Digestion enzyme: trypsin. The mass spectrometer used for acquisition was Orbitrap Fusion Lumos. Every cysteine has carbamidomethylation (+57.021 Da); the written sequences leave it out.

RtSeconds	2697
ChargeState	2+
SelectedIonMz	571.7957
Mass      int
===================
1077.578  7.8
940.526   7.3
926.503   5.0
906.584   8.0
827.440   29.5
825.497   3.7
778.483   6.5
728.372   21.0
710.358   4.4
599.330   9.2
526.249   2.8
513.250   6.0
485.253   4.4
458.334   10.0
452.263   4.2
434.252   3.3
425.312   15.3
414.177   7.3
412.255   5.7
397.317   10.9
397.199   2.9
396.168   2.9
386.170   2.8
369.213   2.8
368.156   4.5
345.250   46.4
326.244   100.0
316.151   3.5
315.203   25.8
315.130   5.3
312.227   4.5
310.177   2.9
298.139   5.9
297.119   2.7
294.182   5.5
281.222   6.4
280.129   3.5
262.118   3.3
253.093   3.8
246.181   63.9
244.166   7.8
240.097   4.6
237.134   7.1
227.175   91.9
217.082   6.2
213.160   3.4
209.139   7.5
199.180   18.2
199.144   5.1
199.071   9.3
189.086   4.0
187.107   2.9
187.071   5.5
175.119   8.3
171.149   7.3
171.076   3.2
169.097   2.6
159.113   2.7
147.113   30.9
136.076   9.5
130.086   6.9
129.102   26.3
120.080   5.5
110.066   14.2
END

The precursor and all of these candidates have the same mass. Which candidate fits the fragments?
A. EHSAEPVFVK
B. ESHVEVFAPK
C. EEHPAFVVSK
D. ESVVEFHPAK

D: ESVVEFHPAK. Matches (b and y ions) = 2 for A, 5 for B, 1 for C and 9 for D.

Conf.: confident
Fragment matches: 147.113 is y(1), 315.203 is y(3), 452.263 is y(4), 599.330 is y(5), 728.372 is y(6), 827.440 is y(7), 926.503 is y(8), 217.082 is b(2), 316.151 is b(3), 129.102 is y(1)-H2O, 130.086 is y(1)-NH3, 434.252 is y(4)-H2O, 710.358 is y(6)-H2O, 199.071 is b(2)-H2O, 298.139 is b(3)-H2O, 526.249 is b(5)-H2O, 189.086 is a(2), 396.168 is internal EFH-H2O, 414.177 is internal EFH, 513.250 is internal VEFH, 120.080 is imm F